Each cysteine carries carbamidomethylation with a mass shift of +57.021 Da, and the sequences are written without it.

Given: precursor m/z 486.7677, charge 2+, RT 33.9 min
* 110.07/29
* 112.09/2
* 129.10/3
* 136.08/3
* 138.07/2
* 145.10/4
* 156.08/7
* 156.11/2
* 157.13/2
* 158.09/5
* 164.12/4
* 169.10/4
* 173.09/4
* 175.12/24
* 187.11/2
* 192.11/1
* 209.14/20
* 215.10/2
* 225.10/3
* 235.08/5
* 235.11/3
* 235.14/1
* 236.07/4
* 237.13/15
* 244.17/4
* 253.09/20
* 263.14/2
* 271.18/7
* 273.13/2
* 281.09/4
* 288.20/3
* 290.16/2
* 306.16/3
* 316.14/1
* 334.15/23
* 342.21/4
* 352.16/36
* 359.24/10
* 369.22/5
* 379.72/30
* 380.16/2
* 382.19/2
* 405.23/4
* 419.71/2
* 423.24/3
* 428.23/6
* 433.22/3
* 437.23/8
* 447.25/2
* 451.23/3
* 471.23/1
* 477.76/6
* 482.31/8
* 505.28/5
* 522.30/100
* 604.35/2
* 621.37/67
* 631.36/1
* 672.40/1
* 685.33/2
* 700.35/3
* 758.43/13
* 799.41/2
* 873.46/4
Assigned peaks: 175.12 y1 +R, 288.20 y2 +I, 359.24 y3 +A, 522.30 y4 +Y, 621.37 y5 +V, 758.43 y6 +H, 379.72 y6(2+), 873.46 y7 +D, 437.23 y7(2+), 215.10 b2 +VD, 352.16 b3 +H, 451.23 b4 +V, 685.33 b6 +YA, 158.09 y1-17, 271.18 y2-17, 342.21 y3-17, 505.28 y4-17, 604.35 y5-17, 428.23 y7-18(2+), 334.15 b3-18, 433.22 b4-18, 187.11 a2, 423.24 a4, 477.76 precursor-18(2+), 209.14 internal HV-28, 225.10 internal DH-28, 235.11 internal YA, 235.14 internal VY-28, 237.13 internal HV, 253.09 internal DH, 263.14 internal VY, 471.23 internal HVYA, 110.07 imm(H), 112.09 imm(R-17), 136.08 imm(Y)
Proposed sequence: VDHVYAIR (prob. 99%)
Mods: none | Theoretical neutral mass: 971.5189 Da | Mass error: +2.0 ppm | Intensity explained: 84% | Stretches of unproven order: none

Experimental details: Derived from Homo sapiens. MS/MS fragmentation: HCD.